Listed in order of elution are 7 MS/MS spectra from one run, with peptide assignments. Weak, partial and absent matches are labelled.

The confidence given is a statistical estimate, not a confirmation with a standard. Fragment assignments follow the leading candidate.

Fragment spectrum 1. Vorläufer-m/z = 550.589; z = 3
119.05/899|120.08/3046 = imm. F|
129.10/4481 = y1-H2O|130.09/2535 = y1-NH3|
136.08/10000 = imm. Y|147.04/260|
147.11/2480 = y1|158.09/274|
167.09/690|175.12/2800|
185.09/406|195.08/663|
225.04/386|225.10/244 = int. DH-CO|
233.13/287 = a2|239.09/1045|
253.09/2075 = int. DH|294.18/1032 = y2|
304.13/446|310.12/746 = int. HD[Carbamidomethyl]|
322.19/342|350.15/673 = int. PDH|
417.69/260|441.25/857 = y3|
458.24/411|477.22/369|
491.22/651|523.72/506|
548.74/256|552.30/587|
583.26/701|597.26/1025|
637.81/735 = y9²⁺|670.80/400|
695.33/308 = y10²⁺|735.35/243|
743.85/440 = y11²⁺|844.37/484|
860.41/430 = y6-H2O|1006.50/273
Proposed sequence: YPDHMKQHD[Carbamidomethyl]FFK - 40%; else YPDHMKQH[Carbamidomethyl]DFFK - 30%

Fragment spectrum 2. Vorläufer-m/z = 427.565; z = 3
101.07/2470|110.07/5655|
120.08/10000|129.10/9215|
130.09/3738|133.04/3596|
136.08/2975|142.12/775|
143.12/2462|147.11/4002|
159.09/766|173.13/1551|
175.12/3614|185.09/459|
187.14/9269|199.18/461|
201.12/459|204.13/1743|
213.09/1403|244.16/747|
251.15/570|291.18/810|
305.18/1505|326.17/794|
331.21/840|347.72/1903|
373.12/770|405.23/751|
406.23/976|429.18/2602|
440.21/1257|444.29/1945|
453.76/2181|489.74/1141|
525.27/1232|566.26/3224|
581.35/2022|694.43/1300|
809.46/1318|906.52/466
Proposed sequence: unassigned

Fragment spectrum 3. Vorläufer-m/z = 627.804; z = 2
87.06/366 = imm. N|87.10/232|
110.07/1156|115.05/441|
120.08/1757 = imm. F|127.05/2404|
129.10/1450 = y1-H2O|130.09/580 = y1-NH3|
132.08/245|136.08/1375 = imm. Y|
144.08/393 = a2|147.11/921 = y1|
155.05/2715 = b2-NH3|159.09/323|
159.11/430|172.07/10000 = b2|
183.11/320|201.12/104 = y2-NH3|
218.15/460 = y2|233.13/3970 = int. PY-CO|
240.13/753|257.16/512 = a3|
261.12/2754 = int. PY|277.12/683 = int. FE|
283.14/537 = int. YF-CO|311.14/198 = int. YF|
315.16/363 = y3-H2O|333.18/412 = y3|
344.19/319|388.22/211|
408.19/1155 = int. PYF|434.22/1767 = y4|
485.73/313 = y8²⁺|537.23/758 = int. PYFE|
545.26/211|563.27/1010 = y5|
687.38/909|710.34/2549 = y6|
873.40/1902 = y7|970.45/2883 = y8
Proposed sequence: GNIPYFETS[Formyl]AK - 90%

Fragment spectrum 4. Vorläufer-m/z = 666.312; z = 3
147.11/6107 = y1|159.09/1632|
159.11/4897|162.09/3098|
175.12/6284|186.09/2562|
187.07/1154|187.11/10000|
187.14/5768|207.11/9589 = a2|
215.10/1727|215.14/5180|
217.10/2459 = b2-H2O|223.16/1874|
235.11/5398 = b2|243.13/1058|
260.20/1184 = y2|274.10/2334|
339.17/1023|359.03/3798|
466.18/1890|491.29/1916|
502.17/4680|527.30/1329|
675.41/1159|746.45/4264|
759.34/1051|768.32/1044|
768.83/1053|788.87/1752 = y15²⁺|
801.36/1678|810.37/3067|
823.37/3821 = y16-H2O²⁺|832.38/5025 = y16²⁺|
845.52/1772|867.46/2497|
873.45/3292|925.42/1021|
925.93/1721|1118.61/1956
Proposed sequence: FSVSGEGEGDATYGKLTLK plus a potassium ion in place of a proton (+37.956 Da), site not determined - 40%

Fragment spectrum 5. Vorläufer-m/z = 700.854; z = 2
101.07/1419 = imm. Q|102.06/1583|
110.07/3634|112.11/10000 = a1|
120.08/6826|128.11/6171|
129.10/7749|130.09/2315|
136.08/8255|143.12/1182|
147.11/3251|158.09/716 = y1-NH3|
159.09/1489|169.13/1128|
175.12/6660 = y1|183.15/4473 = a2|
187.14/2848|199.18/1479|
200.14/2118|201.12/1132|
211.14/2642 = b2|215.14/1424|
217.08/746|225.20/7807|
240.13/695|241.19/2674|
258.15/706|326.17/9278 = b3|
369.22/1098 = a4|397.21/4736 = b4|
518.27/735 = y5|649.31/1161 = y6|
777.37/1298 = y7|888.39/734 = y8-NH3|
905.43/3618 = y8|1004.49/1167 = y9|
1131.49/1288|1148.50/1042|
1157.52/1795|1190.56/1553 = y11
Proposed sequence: [Delta:H(2)C(2)]-IADAVQQMANASR - 85%

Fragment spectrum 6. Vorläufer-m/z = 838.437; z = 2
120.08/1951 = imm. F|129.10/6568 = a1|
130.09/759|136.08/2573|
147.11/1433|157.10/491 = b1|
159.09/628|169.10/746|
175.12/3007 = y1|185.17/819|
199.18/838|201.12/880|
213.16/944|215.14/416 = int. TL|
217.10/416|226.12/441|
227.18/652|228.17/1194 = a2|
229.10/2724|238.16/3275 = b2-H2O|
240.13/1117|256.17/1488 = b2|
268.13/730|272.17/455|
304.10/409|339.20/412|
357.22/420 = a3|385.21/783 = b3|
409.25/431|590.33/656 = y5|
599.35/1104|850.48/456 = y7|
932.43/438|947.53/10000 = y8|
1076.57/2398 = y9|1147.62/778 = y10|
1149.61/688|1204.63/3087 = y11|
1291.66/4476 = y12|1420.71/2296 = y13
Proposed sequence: [Formyl]-KVESGAEPFINSTLR - 45%; else K[Formyl]VESGAEPFINSTLR - 40%

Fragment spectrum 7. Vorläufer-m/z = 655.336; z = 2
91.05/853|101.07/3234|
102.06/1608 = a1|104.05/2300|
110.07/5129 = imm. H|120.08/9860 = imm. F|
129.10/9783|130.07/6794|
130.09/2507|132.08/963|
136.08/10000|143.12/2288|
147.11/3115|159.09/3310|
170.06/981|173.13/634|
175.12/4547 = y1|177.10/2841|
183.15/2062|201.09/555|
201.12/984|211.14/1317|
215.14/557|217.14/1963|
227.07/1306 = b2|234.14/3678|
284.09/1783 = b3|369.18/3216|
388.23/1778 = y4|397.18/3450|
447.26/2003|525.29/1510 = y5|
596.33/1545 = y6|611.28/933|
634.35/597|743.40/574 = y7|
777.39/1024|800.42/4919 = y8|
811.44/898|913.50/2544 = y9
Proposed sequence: EN[Ammonia-loss]GILGFAHGVGR - 70%

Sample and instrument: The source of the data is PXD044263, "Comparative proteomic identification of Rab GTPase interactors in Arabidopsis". Species of origin: Arabidopsis thaliana. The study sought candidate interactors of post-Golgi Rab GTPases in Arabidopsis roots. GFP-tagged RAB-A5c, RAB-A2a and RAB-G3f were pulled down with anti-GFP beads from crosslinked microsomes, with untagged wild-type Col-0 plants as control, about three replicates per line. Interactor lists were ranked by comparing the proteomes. The peptides result from digestion with trypsin. The measurements were made on Q Exactive.